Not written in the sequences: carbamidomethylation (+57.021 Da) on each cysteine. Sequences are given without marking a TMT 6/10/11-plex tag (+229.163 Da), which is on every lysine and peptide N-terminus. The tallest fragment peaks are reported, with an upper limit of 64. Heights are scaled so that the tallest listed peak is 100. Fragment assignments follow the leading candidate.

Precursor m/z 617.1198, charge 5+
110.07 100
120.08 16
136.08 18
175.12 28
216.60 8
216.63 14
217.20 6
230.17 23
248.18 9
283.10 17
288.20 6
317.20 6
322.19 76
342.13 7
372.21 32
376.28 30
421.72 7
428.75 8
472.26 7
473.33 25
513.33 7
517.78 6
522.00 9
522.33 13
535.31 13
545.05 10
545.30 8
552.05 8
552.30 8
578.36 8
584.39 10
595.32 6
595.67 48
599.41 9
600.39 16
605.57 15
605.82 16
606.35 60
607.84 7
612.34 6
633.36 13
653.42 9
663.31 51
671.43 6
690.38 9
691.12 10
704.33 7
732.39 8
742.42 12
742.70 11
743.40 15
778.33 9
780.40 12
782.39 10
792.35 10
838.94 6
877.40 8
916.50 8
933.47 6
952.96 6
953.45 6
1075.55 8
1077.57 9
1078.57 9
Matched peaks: y1 at 175.12, y2 at 322.19, y5 at 663.31, y6 at 778.33, y7 at 877.40, y16(3+) at 742.70, y17(3+) at 780.40, b3 at 535.31, b4 at 606.35, b5(2+) at 372.21, b6(2+) at 428.75, b7(2+) at 472.26, DPE internal at 342.13, H immonium at 110.07, F immonium at 120.08, intact tag at 230.17
Peptide: GTFAHLSELHCDKLHVDPEN(deam)FR 0.90
Modified residues: deamidation on N20
Chemical formula: C131[13C]8H211N35[15N]2O40S
Monoisotopic mass: 3080.5544 Da
Explained intensity: 47%
Order taken from the database: G1-F3, E8-H15, P18-N20

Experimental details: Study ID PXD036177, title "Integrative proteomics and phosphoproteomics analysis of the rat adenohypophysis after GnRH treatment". The analysed material came from Rattus norvegicus. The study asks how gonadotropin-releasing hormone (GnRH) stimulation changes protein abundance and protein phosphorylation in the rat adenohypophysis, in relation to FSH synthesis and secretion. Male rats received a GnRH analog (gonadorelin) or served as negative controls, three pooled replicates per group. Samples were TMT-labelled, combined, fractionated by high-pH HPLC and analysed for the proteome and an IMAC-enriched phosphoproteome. The peptides come from proteins digested with trypsin. Acquired on Q Exactive HF with HCD.